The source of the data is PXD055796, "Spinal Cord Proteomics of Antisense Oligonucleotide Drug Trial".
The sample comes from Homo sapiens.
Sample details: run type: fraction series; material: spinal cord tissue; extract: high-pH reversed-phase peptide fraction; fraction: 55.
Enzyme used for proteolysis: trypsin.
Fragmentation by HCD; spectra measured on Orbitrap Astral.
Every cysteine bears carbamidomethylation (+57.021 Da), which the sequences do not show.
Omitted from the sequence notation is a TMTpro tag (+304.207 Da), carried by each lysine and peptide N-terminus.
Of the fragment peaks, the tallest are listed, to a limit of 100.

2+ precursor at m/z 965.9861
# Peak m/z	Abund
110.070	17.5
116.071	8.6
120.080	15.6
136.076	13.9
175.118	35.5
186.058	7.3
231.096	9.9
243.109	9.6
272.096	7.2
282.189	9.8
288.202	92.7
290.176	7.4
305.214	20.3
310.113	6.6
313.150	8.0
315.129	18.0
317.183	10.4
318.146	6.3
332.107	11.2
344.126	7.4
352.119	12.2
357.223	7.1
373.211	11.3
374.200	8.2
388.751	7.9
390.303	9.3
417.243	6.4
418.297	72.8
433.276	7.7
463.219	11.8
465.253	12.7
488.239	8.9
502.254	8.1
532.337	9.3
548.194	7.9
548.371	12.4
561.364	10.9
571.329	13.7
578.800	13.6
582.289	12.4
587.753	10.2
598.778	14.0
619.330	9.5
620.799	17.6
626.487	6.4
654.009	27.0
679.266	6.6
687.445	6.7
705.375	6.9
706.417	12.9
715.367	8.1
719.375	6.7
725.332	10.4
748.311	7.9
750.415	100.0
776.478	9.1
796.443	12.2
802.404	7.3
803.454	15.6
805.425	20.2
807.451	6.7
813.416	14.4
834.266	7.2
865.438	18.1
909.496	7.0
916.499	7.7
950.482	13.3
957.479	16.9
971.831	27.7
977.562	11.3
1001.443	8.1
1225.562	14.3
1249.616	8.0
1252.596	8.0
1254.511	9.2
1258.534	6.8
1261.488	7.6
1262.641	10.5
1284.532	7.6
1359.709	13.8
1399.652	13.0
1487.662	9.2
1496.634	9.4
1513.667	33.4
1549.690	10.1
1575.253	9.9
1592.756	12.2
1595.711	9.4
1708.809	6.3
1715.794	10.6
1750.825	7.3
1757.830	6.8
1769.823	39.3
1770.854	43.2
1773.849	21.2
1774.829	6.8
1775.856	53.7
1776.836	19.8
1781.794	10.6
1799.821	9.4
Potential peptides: {"LNSSGSSEDSFVEIR": "high"}
Modifications: only the fixed ones | Calculated mass: 1929.9604 Da | Bonds covered: 8 of 14 | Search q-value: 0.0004 | Organism: Homo sapiens
Explained peaks:
120.080,immonium F
175.118,y1
288.202,y2
305.214,intact tag
332.107,internal SED
390.303,a1
417.243,y3
418.297,b1
463.219,internal SFVE
532.337,b2
750.415,y6
865.438,y7
957.479,precursor-NH3++
1225.562,y11
1496.634,y14-NH3
1513.667,y14